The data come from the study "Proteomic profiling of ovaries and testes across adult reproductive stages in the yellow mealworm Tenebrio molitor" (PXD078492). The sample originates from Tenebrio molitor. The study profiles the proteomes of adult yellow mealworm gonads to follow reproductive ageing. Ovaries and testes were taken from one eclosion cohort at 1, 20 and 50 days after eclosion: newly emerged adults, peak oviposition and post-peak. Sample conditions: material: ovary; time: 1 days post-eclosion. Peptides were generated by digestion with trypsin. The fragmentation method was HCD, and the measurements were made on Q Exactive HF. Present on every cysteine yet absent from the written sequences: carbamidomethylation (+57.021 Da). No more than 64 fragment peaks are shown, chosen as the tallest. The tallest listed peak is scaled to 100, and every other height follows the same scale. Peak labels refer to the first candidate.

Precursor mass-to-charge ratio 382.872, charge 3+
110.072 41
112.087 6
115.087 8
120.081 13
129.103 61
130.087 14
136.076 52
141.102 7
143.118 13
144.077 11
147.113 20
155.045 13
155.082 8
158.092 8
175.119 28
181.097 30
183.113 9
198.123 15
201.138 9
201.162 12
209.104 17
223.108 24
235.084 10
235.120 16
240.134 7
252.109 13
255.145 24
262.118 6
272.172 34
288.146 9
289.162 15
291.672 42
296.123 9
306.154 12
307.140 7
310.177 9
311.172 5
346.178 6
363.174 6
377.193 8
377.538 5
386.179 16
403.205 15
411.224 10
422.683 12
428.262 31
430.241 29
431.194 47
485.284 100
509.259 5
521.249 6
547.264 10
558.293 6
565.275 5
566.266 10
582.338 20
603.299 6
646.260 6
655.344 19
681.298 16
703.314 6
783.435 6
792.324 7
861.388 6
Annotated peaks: 485.28 [y5], 291.67 [y6 2+], 110.07 [imm(H)], 272.17 [y2], 428.26 [y4], 175.12 [y1], 255.15 [y2-NH3], 582.34 [y6], 306.15 [b3], 547.26 [b6-H2O], 288.15 [b3-H2O], 158.09 [y1-NH3], 377.19 [b4], 141.10 [a2], 112.09 [imm(R-NH3)], 311.17 [PGGV internal], 565.28 [b6]
Likeliest peptide: APHASTPGGVPR
Posterior probability: 99%
Not ruled out: none close
Chemical formula: C49H79N17O15
Matched intensity: 37%
Bonds covered: 7 of 11
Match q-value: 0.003
Cleavage: one end was not made by the enzyme
Stretches of unproven order: A1-H3, S5-T6, G9-V10